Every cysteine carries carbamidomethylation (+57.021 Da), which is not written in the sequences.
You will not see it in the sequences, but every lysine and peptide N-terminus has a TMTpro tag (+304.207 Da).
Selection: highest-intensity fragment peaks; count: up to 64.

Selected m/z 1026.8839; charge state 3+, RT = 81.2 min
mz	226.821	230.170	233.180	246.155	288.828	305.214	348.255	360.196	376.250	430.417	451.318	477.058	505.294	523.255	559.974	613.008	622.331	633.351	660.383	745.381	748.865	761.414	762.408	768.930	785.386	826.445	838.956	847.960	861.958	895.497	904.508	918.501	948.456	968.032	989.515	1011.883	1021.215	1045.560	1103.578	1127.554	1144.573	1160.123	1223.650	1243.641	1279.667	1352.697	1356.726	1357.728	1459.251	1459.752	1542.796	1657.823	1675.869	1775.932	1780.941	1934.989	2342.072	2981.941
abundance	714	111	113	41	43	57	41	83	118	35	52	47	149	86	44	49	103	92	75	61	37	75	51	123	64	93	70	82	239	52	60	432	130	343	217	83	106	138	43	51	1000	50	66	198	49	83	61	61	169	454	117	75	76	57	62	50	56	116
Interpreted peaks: {"1144.57": "y9", "918.50": "b11(2+)", "968.03": "b12(2+)", "861.96": "b10(2+)", "989.52": "b6", "1243.64": "y10", "505.29": "b2", "1045.56": "y15(2+)", "948.46": "y7", "768.93": "b8(2+)", "376.25": "b1", "1542.80": "y13", "1021.22": "precursor-17(3+)", "622.33": "y5", "826.45": "b9(2+)", "633.35": "b3", "523.26": "internal-PVYY", "360.20": "y3", "761.41": "b4", "1657.82": "y14", "1223.65": "y18(2+)", "785.39": "y6", "1357.73": "y11 iso1", "1356.73": "y11", "305.21": "cleaved tag", "1127.55": "y9-17", "348.26": "a1", "246.16": "y2"}
Plausible peptides: {"AEQQLDKDS[+27.9949]AIVPVYYYVNAR": "strong"}
Error: -0.7 ppm | Backbone bonds with an ion: 16 of 20 | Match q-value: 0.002 | Order not shown by the fragments: L5-D6, P13-V14, Y17-V18, A20-R21

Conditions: Proteins were digested with trypsin. Instrument for these spectra: Orbitrap Fusion Lumos.